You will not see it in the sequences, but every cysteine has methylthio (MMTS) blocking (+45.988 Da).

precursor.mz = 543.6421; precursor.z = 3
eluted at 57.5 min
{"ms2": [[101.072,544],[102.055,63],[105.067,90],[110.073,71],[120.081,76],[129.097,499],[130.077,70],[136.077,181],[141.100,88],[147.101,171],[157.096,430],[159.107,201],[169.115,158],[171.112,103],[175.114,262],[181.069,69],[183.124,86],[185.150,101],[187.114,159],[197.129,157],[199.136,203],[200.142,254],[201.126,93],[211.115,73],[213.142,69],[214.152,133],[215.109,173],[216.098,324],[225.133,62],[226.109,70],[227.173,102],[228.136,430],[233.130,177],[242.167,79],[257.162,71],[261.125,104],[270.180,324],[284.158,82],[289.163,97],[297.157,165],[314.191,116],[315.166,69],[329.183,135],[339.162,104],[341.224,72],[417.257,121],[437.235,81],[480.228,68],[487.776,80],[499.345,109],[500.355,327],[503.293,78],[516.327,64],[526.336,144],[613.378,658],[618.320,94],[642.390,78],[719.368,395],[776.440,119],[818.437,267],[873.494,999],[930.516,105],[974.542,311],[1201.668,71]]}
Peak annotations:
imm Q: 101.07
imm Y: 136.08
y3: 289.16
b3-H2O: 297.16
b3: 315.17
SQI internal: 329.18
y4: 417.26
y9(2+): 487.78
y5: 516.33
y6: 613.38
y7: 776.44
y8: 873.49
y9: 974.54
y11: 1201.67
Assignment: VSQINITPYPVKGGR (prob. 0.99)
Theoretical neutral mass: 1627.9046 Da
Mass error: -0.1 ppm
Explained intensity: 32%

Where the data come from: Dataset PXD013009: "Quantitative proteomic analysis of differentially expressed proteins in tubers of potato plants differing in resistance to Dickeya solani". The sample was taken from Solanum tuberosum. Recorded for this sample: material: tuber tissue. Cleavage enzyme: trypsin. The peptides were measured on Q Exactive.